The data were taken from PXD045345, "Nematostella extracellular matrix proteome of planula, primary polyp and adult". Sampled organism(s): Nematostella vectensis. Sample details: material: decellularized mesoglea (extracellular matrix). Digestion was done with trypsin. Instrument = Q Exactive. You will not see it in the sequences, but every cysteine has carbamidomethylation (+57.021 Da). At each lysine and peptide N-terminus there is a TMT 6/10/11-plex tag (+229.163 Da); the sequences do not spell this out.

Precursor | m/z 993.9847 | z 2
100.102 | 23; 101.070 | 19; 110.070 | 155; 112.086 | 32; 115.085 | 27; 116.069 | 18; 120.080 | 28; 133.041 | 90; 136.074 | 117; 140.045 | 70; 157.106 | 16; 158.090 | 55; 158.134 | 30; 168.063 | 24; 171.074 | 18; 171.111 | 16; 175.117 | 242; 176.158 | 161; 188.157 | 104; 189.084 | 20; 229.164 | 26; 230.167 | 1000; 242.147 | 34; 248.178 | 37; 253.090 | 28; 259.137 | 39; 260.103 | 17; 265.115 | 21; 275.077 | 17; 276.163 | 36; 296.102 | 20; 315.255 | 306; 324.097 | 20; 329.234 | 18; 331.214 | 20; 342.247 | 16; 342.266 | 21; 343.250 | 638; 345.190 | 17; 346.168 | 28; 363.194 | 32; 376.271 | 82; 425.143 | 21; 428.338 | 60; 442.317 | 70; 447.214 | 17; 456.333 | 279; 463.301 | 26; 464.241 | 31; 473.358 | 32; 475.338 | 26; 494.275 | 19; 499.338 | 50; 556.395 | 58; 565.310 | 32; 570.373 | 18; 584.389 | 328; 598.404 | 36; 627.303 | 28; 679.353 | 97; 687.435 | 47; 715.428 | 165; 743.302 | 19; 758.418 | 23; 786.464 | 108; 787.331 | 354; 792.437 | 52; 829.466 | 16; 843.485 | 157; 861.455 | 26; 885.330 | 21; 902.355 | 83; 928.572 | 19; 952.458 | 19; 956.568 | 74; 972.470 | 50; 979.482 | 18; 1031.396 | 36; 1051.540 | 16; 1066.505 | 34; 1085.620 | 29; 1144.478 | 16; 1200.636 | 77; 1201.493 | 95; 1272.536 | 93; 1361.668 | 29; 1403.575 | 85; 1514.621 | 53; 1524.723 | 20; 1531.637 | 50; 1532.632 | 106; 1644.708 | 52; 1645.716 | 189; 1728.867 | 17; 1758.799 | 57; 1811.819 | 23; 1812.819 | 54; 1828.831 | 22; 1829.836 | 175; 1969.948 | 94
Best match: LLQMAGIEDCYTSTR (high, 99%)
Mods: only the fixed ones | Chemical formula: C81[13C]4H140N21[15N]O28S2 | Precursor mass error: -10.3 ppm | Explained intensity: 68% | From protein: Small ribosomal subunit protein uS5 (NEMVEDRAFT_v1g178799, A7RJJ7) | Precursor neutral mass: 1985.955 Da
Peak annotations: 230.17 [tag ion]; 343.25 [b1]; 787.33 [y6]; 584.39 [b3]; 315.26 [a1]; 456.33 [b2]; 175.12 [y1]; 715.43 [b4]; 843.49 [b6]; 136.07 [immonium Y]; 786.46 [b5]; 1201.49 [y10]; 1272.54 [y11]; 133.04 [immonium C(cam)]; 1403.58 [y12]; 902.36 [y7]; 1200.64 [b9]; 956.57 [b7]; 428.34 [a2]; 556.40 [a3]; 158.09 [y1-NH3]; 1644.71 [y14]; 1531.64 [y13]; 687.44 [a4]; 259.14 [y2-NH3]; 276.16 [y2]; 1031.40 [y8]; 242.15 [int LQ]; 112.09 [immonium R-NH3]; 363.19 [y3]; 464.24 [y4]; 627.30 [y5]; 346.17 [y3-NH3]; 265.12 [int YT]; 425.14 [int CYT]; 885.33 [y7-NH3]; 296.10 [int CY-CO]; 324.10 [int CY]; 189.08 [int TS]; 928.57 [a7]; 101.07 [immonium Q]; 171.07 [int TS-H2O]; 260.10 [int QM]; 447.21 [y4-NH3]; 1144.48 [y9]; 171.11 [int GI]; 157.11 [y1-H2O]